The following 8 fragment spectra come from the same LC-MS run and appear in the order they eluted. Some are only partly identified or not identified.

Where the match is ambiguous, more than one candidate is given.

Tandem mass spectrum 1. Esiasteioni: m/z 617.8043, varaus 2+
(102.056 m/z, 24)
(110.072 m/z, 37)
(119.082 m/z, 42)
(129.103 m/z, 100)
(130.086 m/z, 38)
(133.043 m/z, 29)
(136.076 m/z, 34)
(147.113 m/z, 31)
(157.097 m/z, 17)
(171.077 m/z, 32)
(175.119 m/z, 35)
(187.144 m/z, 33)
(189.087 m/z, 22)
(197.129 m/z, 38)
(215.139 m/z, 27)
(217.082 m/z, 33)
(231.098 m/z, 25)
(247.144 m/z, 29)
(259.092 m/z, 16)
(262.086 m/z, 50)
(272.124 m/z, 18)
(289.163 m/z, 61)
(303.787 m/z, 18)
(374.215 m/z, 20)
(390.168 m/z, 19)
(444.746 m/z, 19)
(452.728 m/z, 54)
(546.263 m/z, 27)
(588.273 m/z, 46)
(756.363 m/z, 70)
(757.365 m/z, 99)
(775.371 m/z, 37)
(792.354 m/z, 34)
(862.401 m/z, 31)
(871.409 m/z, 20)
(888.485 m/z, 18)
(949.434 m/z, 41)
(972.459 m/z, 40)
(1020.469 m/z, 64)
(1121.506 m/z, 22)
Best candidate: ITASSGTAGDQAR
Match probability: 99%
Modified residues: none | Calculated monoisotopic mass: 1233.5949 Da | Bonds covered: 7 of 12 | Order not fixed by the main ion series: I1-T2, G6-A8, G9-D10, Q11-A12
Peak assignments:
y1	175.12
y3	374.22
y5	546.26
y8	775.37
y9	862.40
y10	949.43
y11	1020.47
b2	215.14
y8-H2O	757.37
b2-H2O	197.13
a2	187.14

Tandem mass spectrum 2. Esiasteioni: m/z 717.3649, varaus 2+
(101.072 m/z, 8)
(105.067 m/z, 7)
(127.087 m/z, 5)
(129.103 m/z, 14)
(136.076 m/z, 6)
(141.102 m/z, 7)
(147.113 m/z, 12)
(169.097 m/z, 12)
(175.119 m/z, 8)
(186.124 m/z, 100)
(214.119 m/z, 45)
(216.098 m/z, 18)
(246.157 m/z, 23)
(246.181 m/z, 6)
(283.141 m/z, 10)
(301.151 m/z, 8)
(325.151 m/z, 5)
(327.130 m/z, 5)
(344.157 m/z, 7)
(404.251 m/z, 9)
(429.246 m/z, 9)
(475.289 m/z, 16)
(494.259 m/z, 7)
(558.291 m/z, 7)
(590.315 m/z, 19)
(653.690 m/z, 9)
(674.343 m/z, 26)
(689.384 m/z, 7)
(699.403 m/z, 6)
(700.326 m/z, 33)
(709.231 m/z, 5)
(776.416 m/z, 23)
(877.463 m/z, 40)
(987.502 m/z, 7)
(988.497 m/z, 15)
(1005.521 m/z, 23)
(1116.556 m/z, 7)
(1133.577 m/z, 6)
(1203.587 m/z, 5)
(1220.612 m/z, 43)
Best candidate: not identified

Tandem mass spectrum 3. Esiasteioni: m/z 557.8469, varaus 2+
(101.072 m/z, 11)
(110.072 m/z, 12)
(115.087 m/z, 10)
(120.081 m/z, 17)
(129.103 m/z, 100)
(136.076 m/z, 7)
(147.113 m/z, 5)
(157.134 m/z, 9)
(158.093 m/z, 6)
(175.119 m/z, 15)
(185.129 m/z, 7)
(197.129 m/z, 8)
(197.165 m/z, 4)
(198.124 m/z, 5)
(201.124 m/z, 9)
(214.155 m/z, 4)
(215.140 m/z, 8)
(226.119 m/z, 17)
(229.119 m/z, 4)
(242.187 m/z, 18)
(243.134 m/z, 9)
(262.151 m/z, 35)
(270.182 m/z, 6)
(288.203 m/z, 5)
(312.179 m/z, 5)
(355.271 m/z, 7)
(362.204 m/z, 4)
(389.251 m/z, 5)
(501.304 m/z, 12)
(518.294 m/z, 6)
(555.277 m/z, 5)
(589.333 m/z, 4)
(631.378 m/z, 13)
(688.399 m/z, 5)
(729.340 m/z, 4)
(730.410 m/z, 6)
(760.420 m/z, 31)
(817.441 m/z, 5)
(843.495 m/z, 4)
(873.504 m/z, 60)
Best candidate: LKIEIETLR
Match probability: 99%
Modified residues: none | Calculated monoisotopic mass: 1113.6758 Da | Bonds covered: 8 of 8 | From protein: Major antigen-like (LOC116302485, A0A6P8ILG1) | Order not fixed by the main ion series: none
Peak assignments:
y1	175.12
y2	288.20
y3	389.25
y4	518.29
y5	631.38
y6	760.42
y7	873.50
y8^2+	501.30
b2	242.19
b3	355.27
y1-NH3	158.09
Likely also present: ALLEVVQTGGK (2+, m/z 557.83): y1 147.11, b2 185.13, y4 362.20, y6 589.33, y7 688.40, y8 817.44

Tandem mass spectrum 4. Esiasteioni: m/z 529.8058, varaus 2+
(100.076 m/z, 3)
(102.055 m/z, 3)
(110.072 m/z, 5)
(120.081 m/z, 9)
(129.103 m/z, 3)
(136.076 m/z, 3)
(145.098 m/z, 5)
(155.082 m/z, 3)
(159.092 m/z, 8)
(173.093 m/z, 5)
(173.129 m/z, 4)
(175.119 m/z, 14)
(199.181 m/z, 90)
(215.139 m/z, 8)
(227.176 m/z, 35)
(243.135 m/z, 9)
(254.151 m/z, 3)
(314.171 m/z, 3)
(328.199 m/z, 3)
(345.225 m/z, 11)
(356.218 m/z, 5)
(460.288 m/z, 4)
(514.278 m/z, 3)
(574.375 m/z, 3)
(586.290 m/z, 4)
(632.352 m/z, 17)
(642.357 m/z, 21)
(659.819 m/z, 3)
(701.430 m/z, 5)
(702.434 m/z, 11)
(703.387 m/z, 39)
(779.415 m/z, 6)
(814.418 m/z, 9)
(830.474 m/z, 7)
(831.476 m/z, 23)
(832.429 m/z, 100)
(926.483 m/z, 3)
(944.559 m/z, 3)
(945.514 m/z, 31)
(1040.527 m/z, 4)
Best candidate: none found

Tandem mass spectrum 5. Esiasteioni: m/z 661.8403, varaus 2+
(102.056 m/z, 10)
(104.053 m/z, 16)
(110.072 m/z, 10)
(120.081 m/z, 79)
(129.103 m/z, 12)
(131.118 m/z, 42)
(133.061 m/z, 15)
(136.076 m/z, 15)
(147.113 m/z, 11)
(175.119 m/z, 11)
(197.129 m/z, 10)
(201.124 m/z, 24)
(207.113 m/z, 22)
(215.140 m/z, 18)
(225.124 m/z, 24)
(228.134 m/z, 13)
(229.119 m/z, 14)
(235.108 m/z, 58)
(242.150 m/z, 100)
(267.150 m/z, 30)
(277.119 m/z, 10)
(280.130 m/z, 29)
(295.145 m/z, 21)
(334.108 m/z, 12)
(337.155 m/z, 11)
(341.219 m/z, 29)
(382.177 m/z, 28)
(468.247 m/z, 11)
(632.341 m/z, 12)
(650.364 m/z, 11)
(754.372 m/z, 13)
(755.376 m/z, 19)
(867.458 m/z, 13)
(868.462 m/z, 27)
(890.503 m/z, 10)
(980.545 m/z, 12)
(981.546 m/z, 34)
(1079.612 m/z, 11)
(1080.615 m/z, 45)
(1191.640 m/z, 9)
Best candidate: MSDVAVTMLVEK
Match probability: 60%
Peak assignments:
y1	147.11
y8	890.50
y11	1191.64
b3	334.11
y1-H2O	129.10
immonium E	102.06
immonium M	104.05

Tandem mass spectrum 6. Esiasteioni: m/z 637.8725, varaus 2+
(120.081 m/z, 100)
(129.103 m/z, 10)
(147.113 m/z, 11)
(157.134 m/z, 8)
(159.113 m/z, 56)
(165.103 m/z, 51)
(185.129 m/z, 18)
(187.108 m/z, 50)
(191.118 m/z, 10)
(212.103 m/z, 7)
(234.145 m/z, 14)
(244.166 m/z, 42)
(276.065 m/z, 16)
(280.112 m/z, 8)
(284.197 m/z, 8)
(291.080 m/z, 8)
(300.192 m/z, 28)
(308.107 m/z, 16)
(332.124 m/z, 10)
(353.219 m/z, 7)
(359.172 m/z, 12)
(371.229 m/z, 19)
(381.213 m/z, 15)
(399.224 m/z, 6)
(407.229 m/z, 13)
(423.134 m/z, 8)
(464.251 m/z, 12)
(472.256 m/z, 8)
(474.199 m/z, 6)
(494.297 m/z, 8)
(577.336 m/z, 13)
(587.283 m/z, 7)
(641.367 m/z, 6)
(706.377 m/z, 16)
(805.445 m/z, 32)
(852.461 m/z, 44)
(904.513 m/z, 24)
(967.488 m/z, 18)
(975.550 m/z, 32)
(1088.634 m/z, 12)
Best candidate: unassigned

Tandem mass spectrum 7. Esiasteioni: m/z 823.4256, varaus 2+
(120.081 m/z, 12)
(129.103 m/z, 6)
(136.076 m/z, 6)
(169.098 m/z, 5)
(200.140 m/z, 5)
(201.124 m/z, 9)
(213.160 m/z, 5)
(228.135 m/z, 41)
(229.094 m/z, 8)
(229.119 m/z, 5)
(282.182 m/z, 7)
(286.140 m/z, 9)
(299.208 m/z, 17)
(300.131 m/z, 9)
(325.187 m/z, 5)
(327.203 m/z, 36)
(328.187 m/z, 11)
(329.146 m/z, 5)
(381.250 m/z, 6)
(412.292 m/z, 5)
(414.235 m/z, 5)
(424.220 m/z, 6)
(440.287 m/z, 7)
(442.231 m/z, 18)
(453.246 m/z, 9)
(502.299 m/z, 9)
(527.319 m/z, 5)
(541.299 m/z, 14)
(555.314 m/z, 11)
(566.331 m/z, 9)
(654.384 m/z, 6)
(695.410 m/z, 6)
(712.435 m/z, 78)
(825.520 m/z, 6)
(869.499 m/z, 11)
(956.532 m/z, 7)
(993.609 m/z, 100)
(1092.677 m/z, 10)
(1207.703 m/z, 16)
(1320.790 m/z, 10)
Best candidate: unidentified
Seems to contain ions of: GGIVIDVPAIPINQLK (2+, m/z 824.00): b3 228.14, b4 327.20, b5 440.29, y4 502.30, b6 555.31, b7 654.38, y6 712.44, y7 825.52, y9 993.61, y10 1092.68, y11 1207.70, y12 1320.79

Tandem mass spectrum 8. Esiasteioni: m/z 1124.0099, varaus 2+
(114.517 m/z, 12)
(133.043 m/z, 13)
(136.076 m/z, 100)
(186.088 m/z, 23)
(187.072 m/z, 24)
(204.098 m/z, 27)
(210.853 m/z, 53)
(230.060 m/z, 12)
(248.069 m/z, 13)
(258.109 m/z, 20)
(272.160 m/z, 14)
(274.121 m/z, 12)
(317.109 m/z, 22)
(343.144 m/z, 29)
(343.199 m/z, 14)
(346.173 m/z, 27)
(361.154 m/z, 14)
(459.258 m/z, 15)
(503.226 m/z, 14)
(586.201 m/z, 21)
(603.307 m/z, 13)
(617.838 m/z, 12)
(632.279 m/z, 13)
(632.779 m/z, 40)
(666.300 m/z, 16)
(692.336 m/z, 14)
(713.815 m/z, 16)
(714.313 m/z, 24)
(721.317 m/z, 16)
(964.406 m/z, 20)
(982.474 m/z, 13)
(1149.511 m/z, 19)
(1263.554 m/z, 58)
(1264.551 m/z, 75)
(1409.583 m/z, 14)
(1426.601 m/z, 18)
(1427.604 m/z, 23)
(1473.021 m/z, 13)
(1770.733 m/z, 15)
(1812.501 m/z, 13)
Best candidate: unidentified

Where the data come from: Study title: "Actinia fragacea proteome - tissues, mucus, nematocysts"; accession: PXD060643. The sample under study is from Actinia fragacea. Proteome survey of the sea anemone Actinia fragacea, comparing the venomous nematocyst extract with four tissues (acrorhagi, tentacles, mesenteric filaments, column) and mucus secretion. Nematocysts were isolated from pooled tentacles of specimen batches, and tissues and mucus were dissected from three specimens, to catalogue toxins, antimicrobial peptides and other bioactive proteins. SDT lysis with sonication (tissues homogenised), FASP with trypsin digestion, C18 desalting; nano-LC-MS/MS on PepMap C18 column, Q Exactive HF, positive mode, data-dependent top-15 acquisition. Conditions of this sample: extract: SDT buffer protein extract, trypsin digest. The enzyme used for digestion was trypsin. Fragmentation was carried out by HCD, with Q Exactive HF as the instrument.